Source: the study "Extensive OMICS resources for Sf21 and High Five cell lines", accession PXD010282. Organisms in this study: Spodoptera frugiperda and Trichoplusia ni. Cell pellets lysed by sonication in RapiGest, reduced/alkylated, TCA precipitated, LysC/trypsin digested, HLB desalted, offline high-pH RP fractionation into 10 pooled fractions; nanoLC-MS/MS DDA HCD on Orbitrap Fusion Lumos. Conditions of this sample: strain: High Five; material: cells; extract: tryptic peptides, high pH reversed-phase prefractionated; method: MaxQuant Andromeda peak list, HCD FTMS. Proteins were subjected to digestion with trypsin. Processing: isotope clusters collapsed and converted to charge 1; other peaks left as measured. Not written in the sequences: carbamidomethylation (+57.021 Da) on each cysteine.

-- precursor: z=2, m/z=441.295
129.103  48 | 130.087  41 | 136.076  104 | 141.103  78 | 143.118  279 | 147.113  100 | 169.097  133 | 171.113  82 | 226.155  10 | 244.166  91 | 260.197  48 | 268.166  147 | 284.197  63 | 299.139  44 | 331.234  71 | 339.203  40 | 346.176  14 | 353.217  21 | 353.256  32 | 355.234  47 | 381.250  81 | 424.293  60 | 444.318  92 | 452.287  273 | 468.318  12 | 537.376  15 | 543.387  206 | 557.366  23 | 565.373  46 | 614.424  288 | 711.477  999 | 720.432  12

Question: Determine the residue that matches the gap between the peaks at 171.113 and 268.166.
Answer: The match is proline (P): gap 97.053, residue mass 97.053.

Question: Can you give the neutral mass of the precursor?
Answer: 880.575 Da, obtained as 2 × (m/z − 1.00728).

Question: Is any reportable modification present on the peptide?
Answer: None.

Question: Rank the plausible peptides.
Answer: AVPAVIAIK
Confidence: high

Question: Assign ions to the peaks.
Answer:
| m/z | ion |
|---|---|
| 711.48 | y(7) |
| 614.42 | y(6) |
| 143.12 | a(2) |
| 452.29 | PAVIA internal |
| 543.39 | y(5) |
| 268.17 | b(3) |
| 169.10 | PA internal |
| 147.11 | y(1) |
| 444.32 | y(4) |
| 171.11 | b(2) |
| 381.25 | PAVI internal |
| 141.10 | PA-CO internal |
| 331.23 | y(3) |
| 284.20 | AVI internal |
| 260.20 | y(2) |
| 129.10 | y(1)-H2O |
| 355.23 | AVIA internal |
| 565.37 | PAVIAI internal |
| 130.09 | y(1)-NH3 |
| 339.20 | b(4) |

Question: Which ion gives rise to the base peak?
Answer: The peak at m/z 711.477 is assigned to y(7), which represents the last 7 residues (PAVIAIK), charge 1+.

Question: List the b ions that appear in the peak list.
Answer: b2, b3 and b4.

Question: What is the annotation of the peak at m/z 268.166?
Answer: m/z 268.166 corresponds to b(3), i.e. the first 3 residues (AVP), charge 1+.